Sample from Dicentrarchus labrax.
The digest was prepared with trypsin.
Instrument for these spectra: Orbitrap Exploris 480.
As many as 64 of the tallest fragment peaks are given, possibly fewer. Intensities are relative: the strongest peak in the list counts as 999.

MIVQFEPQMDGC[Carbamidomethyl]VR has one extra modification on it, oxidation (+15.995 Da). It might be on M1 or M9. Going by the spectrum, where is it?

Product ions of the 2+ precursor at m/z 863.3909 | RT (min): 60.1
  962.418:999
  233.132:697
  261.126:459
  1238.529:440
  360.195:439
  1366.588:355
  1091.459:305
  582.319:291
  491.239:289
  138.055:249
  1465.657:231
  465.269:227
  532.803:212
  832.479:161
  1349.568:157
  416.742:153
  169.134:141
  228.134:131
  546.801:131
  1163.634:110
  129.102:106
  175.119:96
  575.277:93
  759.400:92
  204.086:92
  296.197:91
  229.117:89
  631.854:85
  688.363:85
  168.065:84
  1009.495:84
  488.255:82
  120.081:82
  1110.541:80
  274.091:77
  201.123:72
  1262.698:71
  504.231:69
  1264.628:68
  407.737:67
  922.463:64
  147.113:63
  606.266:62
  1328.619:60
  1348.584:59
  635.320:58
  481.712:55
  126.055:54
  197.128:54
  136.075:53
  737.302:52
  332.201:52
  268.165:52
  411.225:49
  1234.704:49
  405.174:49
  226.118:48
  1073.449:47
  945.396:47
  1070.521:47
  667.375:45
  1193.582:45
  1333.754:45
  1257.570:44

Site = M1; peptide = M[Oxidation]IVQFEPQMDGC[Carbamidomethyl]VR. Ion(s) b2 at 261.126, y8 at 962.418 and y10 at 1238.529: match for M1, no match for M9.

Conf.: confident, 99%
Ions assigned: y8 962.418 | a2 233.132 | b2 261.126 | y10 1238.529 | b3 360.195 | y11 1366.588 | y9 1091.459 | y4 491.239 | y12 1465.657 | y11-NH3 1349.568 | internal-VQ 228.134 | y1 175.119 | b3-CH4SO 296.197 | b4 488.255 | Imm-F 120.081 | y5 606.266 | y11-H2O 1348.584 | b5 635.320 | y8²⁺ 481.712 | b2-CH4SO 197.128 | y6 737.302 | a3 332.201 | internal-QFE 405.174 | internal-PQ 226.118 | y9-H2O 1073.449 | y8-NH3 945.396